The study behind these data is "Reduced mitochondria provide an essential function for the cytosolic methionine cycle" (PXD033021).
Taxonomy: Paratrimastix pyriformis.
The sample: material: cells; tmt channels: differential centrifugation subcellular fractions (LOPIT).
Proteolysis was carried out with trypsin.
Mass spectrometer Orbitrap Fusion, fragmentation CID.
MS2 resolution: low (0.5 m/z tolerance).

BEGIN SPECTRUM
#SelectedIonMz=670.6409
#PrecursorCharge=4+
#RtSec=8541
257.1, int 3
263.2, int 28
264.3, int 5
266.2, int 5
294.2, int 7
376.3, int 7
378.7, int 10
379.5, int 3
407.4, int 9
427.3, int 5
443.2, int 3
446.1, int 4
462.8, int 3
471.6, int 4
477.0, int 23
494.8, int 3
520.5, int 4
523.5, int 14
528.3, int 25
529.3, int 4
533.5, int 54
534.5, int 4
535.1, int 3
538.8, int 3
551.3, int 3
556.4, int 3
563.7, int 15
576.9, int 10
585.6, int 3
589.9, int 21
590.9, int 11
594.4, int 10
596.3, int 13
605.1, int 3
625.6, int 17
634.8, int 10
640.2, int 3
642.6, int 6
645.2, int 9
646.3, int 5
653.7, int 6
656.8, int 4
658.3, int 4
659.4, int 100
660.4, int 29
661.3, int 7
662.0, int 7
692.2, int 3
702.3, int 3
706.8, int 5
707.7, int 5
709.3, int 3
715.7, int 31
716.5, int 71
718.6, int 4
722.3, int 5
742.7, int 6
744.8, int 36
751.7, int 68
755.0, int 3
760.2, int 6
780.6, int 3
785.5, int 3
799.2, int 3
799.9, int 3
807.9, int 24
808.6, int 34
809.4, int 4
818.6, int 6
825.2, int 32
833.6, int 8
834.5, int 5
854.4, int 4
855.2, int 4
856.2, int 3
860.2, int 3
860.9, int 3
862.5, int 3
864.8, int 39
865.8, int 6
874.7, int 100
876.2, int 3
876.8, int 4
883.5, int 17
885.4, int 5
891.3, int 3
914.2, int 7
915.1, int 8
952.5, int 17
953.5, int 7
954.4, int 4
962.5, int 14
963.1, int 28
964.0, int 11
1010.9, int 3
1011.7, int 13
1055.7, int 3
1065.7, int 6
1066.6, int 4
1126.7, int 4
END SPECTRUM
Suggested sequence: (+229.16)-QVAMPPVLLAPIRPDIVHFVHT
Conf.: very strong
Molecular formula: C123[13C]4H204N31[15N]O29S
Mass error: +1.8 ppm
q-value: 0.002
Precursor neutral mass: 2678.534 Da
Cleavage: one end was not made by the enzyme
Order taken from the database: Q1-A3, P6-V7, P11-V17, H18-V20, H21-T22
Annotated peaks:
b4 659.4
y13(2+) 751.7
y15(2+) 864.8
y12(2+) 715.7
b4 iso1 660.4
b3 528.3
y14(2+) 807.9
b7(2+) 477.0
b9(2+) 589.9
b10(2+) 625.6
b7 952.5
y17(2+) or b16-18(2+) 962.5
y15(3+) 576.9
b5(2+) 378.7
b7 iso1 953.5
b8 1065.7
b8 iso1 1066.6
b3 iso1 529.3
y5 640.2
y2 257.1